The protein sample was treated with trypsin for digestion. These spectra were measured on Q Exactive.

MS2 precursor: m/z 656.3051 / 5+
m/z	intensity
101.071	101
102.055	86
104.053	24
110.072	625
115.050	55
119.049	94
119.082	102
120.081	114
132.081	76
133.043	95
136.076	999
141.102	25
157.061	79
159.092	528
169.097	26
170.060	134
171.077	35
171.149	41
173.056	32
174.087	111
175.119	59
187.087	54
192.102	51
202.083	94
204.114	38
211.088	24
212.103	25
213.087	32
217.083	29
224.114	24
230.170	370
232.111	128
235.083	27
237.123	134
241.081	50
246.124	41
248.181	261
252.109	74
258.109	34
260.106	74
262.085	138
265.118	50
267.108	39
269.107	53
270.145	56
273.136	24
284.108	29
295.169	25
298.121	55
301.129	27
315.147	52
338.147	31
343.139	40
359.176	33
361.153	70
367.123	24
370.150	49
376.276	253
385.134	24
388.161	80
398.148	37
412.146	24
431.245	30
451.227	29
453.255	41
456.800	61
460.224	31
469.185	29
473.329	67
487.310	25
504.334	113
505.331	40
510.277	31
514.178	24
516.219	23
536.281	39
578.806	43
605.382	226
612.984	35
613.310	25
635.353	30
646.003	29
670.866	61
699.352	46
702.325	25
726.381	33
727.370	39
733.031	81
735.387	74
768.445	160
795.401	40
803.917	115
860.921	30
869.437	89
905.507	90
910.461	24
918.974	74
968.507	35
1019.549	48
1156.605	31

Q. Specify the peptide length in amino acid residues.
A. Length: 25 residues.

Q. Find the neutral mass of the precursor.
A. Result 3276.489 Da; calc: (m/z − 1.00728) × 5.

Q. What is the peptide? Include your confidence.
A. NSWQEGDTYTC[Carbamidomethyl]VVMHEALHNHYTQK[TMT6plex], 99%

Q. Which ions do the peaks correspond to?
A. 101.071 -> imm(Q) | 102.055 -> imm(E) | 104.053 -> imm(M) | 110.072 -> imm(H) | 133.043 -> imm(C(cam)) | 136.076 -> imm(Y) | 159.092 -> imm(W) | 173.056 -> internal GD | 174.087 -> a2 | 202.083 -> b2 | 217.083 -> internal DT | 224.114 -> internal HN-CO | 230.170 -> tag ion | 232.111 -> internal C[Carbamidomethyl]V-CO | 237.123 -> internal TY-CO | 252.109 -> internal HN | 258.109 -> internal QE | 260.106 -> internal C[Carbamidomethyl]V | 262.085 -> internal TC[Carbamidomethyl] | 265.118 -> internal TY | 267.108 -> internal HE | 269.107 -> internal MH | 273.136 -> internal HY-CO | 301.129 -> internal HY | 315.147 -> internal WQ | 338.147 -> internal HEA | 359.176 -> internal C[Carbamidomethyl]VV | 361.153 -> internal TC[Carbamidomethyl]V | 370.150 -> b3-H2O | 376.276 -> y1 | 388.161 -> b3 | 398.148 -> internal MHE | 451.227 -> internal HEAL | 453.255 -> y5 2+ | 460.224 -> internal TC[Carbamidomethyl]VV | 469.185 -> internal MHEA | 487.310 -> y2-NH3 | 504.334 -> y2 | 510.277 -> y6 2+ | 516.219 -> b4 | 536.281 -> y11 3+ | 578.806 -> y7 2+ | 605.382 -> y3 | 612.984 -> y13 3+ | 635.353 -> y8 2+ | 646.003 -> y14 3+ | 670.866 -> y9 2+ | 699.352 -> y15 3+ | 726.381 -> y10-H2O 2+ | 733.031 -> y16 3+ | 735.387 -> y10 2+ | 768.445 -> y4 | 795.401 -> y11-NH3 2+ | 803.917 -> y11 2+ | 860.921 -> y12-NH3 2+ | 869.437 -> y12 2+ | 905.507 -> y5 | 910.461 -> y13-NH3 2+ | 918.974 -> y13 2+ | 968.507 -> y14 2+ | 1019.549 -> y6 | 1156.605 -> y7

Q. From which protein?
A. Ig-like domain-containing protein (A0A3Q1M3L6), residues 323 to 347 (not unique: other genes encoding it, 2).